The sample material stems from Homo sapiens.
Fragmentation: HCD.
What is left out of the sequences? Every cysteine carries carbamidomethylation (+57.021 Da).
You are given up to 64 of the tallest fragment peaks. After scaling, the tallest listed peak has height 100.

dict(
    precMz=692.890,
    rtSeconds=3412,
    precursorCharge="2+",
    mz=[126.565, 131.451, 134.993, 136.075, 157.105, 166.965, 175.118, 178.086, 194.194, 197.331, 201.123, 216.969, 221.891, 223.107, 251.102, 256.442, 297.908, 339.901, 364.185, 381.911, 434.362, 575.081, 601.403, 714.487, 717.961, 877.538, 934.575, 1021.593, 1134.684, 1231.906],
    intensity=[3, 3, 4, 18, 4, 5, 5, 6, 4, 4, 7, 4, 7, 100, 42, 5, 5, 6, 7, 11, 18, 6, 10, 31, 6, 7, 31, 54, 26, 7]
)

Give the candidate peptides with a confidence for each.
* SYLSGYISLLLR | 0.99

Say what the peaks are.
136.075 -> Imm-Y, 175.118 -> y1, 201.123 -> int(LS), 223.107 -> a2, 251.102 -> b2, 364.185 -> b3, 601.403 -> y5, 714.487 -> y6, 877.538 -> y7, 934.575 -> y8, 1021.593 -> y9, 1134.684 -> y10

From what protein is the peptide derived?
COUP transcription factor 2 (NR2F2, P24468), residues 176 to 187.

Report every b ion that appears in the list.
b2 and b3.

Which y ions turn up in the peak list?
y1, y5, y6, y7, y8, y9 and y10.